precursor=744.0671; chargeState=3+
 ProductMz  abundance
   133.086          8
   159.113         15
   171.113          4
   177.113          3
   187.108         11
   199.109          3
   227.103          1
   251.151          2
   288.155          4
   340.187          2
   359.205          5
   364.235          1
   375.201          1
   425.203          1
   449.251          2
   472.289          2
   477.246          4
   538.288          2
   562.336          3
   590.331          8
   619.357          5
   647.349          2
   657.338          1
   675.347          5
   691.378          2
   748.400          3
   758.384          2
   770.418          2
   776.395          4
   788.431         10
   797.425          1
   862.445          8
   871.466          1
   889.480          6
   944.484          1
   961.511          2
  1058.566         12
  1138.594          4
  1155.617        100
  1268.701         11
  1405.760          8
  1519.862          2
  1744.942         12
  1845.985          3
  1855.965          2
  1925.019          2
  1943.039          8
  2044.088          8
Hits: {"SVTPTPELHLPPVNEFIPSR": "99%"}
Mods: none | Formula: C102H160N26O30 | Calculated mass: 2229.1794 Da | Explained intensity: 84% | Bonds covered: 14 of 19 | Protein: Insulin-degrading enzyme (LOC113505516, A0A7E5WU41) | Location: 503-522 | Precursor neutral mass: 2229.179 Da | Order not fixed by the main ion series: S1-V2, P6-L8, P18-R20
Assignments:
| m/z | ion |
|---|---|
| 1155.617 | y10 |
| 159.113 | a2 |
| 1058.566 | y9 |
| 1744.942 | y15 |
| 187.108 | b2 |
| 1268.701 | y11 |
| 862.445 | y7 |
| 590.331 | PELHL internal |
| 1943.039 | y17 |
| 1405.760 | y12 |
| 2044.088 | y18 |
| 675.347 | PTPELH internal |
| 359.205 | y3 |
| 619.357 | y5 |
| 1138.594 | y10-NH3 |
| 477.246 | PELH internal |
| 288.155 | b3 |
| 171.113 | TP-CO internal |
| 748.400 | y6 |
| 199.109 | TP internal |
| 1845.985 | y16 |
| 961.511 | y8 |
| 1925.019 | y17-H2O |
| 340.187 | PEL internal |
| 251.151 | LH internal |
| 472.289 | y4 |
| 538.288 | b10++ |
| 797.425 | b15-H2O++ |
| 227.103 | PE internal |
| 364.235 | LHL internal |
| 425.203 | PTPE internal |
| 944.484 | b9-H2O |

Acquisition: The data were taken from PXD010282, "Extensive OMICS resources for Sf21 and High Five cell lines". Organisms in this study: Spodoptera frugiperda and Trichoplusia ni. Sample conditions: strain: High Five; material: cells; extract: tryptic peptides, high pH reversed-phase prefractionated; method: MaxQuant Andromeda peak list, HCD FTMS. Enzyme used for proteolysis: trypsin. These are deconvoluted peaks, so an ion of higher charge, the precursor included, can appear at its 1+ m/z.